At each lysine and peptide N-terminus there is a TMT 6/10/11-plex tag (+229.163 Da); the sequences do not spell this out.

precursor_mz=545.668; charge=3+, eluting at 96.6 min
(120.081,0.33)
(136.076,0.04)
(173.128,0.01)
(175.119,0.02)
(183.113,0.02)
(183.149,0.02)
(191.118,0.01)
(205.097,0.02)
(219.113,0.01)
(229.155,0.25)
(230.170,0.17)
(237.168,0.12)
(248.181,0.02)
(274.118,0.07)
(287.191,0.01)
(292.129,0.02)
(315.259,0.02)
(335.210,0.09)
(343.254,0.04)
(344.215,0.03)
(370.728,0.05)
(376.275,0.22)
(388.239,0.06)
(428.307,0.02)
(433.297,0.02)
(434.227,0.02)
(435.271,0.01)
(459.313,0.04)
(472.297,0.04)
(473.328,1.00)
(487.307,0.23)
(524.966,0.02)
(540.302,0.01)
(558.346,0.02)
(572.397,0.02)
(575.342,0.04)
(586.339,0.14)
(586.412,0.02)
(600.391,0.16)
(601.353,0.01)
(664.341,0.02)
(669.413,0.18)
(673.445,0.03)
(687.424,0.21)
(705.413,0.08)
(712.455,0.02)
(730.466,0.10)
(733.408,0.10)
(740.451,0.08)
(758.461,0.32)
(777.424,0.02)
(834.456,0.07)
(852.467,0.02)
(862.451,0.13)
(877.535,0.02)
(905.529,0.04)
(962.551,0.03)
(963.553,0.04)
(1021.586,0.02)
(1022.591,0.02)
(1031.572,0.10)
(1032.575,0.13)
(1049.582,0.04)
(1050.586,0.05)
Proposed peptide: GTVISAFGSLPK, confident
PTMs: only the fixed ones
Calculated mass: 1633.9809 Da
Bonds covered: 11 of 11
Order not fixed by the main ion series: none
Peak labels: 376.275 (y1) | 473.328 (y2) | 237.168 (y2++) | 586.412 (y3) | 673.445 (y4) | 730.466 (y5) | 877.535 (y6) | 287.191 (b1) | 388.239 (b2) | 487.307 (b3) | 600.391 (b4) | 687.424 (b5) | 758.461 (b6) | 905.529 (b7) | 962.551 (b8) | 1049.582 (b9) | 712.455 (y5-H2O) | 669.413 (b5-H2O) | 740.451 (b6-H2O) | 1031.572 (b9-H2O) | 459.313 (a3) | 572.397 (a4) | 1021.586 (a9) | 191.118 (int(AF-CO)) | 205.097 (int(FG)) | 219.113 (int(AF)) | 274.118 (int(FGS-H2O)) | 292.129 (int(FGS)) | 120.081 (imm. F) | 230.170 (tag ion) | 1022.591 (a9 M+1) | 1032.575 (b9-H2O M+1) | 1050.586 (b9 M+1)

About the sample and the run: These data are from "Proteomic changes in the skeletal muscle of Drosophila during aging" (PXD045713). Species: Drosophila melanogaster. The sample: run type: fraction series; strain: w1118; material: thorax (skeletal muscle), male; mixed conditions: age 1 week and 8 weeks; fraction: 13. Digestion enzyme: trypsin. Instrument and fragmentation method: Orbitrap Fusion, HCD.